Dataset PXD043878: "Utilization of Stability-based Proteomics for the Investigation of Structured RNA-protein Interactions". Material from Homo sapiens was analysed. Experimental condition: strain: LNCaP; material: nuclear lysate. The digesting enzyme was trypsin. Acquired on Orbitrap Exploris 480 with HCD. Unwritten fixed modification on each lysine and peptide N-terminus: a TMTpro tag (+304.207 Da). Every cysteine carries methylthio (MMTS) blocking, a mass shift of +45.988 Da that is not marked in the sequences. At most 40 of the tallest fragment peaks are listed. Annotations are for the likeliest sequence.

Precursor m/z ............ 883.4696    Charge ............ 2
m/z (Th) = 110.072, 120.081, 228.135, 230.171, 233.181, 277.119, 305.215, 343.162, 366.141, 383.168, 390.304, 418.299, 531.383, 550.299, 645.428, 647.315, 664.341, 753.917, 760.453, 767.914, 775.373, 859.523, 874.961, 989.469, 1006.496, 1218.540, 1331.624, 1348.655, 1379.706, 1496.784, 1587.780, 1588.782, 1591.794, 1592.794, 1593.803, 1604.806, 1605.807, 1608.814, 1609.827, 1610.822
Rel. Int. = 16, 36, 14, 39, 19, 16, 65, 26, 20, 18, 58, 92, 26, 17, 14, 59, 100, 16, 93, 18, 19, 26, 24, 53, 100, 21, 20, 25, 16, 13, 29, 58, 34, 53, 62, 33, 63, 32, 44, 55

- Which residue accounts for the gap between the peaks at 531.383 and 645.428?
  The gap amounts to 114.045; the matching residue is asparagine (N) at residue mass 114.043.

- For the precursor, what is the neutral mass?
  Computed: 1764.925 Da. Method: (m/z − 1.00728) × 2.

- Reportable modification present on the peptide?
  No, there is none to report.

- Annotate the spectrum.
  664.341,y5+
1006.496,y8+ +VQD
1348.655,y11+ +LND
418.299,b1+ +I
531.383,b2+ +L
645.428,b3+ +N
760.453,b4+ +D
859.523,b5+ +V
767.914,b10++
343.162,y3-H2O+
647.315,y5-NH3+
989.469,y8-NH3+
1218.540,y10-NH3+
1331.624,y11-NH3+
390.304,a1+
874.961,precursor-NH3++
228.135,internal LN
277.119,internal FE
120.081,imm. F
305.215,tag ion

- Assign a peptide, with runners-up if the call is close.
  ILNDVQDRFEVN (confidence 0.98)

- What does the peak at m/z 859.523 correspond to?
  The peak at m/z 859.523 is the ion b5+, which here means the first 5 residues (ILNDV), charge 1+.

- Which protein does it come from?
  ATP-dependent RNA helicase DDX39A (DDX39A, O00148), residues 398 to 409; the same sequence is also encoded elsewhere (other genes: 1).

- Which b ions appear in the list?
  b1, b2, b3, b4, b5 and b10.